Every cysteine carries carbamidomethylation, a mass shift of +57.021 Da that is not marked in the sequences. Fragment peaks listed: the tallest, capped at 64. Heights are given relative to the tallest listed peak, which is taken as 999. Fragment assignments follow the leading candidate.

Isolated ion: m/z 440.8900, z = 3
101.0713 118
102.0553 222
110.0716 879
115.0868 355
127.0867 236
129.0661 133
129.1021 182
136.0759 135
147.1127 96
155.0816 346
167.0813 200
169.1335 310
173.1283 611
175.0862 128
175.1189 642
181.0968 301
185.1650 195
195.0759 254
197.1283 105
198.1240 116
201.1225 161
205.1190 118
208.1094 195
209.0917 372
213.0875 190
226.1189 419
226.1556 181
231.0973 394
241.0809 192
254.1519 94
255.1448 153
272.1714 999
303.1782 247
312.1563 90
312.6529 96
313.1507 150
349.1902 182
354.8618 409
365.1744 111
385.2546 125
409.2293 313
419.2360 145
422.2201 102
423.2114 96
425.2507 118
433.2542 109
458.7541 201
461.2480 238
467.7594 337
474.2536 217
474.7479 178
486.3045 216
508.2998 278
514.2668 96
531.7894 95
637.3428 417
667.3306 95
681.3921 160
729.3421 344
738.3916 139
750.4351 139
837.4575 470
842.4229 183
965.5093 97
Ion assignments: 175.12 y1, 272.17 y2, 409.23 y3, 205.12 y3^2, 508.30 y4, 637.34 y5, 837.46 y7, 419.24 y7^2, 965.51 y8, 531.79 y9^2, 354.86 y9^3, 255.14 y2-NH3, 474.25 y8-H2O^2, 474.75 y8-NH3^2, 241.08 b2-H2O, 102.06 a1, 231.10 a2, 313.15 int(PQS), 101.07 immonium Q, 110.07 immonium H
Possible sequences:
#1 EEPQSIEVHPR (confident)
Chemical formula: C56H89N17O20
Precursor error: +0.9 ppm
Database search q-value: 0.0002
Precursor neutral mass: 1319.648 Da
Stretches of unproven order: S5-I6

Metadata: Enzyme: trypsin. Peptides were fragmented with HCD and the spectra were recorded on Q Exactive HF.